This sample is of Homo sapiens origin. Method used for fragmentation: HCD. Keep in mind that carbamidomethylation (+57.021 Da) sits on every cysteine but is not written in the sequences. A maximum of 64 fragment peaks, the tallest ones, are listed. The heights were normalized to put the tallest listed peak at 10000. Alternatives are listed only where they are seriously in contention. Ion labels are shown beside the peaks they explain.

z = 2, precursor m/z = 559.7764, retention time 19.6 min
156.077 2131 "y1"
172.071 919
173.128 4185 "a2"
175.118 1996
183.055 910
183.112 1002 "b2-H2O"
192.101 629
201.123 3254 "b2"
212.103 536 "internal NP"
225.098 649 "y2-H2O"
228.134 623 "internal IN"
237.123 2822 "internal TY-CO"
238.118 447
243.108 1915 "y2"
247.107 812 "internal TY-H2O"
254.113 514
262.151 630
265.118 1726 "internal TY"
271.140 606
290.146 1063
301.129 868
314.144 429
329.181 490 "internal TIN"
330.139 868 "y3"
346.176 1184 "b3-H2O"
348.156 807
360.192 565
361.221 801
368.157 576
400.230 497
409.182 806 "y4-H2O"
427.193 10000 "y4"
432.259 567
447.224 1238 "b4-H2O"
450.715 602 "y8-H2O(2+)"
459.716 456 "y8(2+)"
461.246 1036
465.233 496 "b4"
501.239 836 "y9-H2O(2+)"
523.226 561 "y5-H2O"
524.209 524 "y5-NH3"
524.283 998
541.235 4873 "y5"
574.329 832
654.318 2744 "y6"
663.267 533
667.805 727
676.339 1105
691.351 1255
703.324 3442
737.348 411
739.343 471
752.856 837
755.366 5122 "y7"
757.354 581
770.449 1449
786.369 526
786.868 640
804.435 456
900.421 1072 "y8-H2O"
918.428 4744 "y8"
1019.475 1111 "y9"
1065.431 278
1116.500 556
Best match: VTYTINPSSH
Match probability: 99%
Competing matches: none
Modifications: none
Formula: C49H75N13O17
Backbone bonds with an ion: 9 of 9
Protein match: E3 ubiquitin-protein ligase HUWE1 (HUWE1, Q7Z6Z7)
Residues: 4089-4098
Organism: Homo sapiens
Order not shown by the fragments: none